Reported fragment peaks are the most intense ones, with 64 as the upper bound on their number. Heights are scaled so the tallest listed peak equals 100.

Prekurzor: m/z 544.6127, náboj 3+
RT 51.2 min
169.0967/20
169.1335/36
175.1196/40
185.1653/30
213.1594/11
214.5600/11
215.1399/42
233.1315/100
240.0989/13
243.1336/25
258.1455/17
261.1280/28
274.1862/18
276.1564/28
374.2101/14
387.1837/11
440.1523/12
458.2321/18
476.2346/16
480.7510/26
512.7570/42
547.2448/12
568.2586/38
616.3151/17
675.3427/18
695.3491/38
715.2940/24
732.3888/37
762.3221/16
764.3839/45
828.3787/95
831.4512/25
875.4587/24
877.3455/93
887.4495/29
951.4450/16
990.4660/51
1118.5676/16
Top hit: LESALQDTVKEQDR, high
Explained intensity: 19%
Cleavages seen: 6 of 13
Organism: Mus musculus
Precursor neutral mass: 1630.816 Da
Order taken from the database: L1-E2, S3-A4, L5-D7, T8-V9, E11-D13
Explained peaks: 175.1196 y1 | 215.1399 a2 | 243.1336 b2 | 547.2448 y4 | 616.3151 y10²⁺ | 675.3427 y5 | 695.3491 y12²⁺ | 875.4587 y7

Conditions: Species sampled: Mus musculus. Proteins were subjected to digestion with trypsin. Spectra were recorded on Orbitrap Exploris 480 using HCD fragmentation.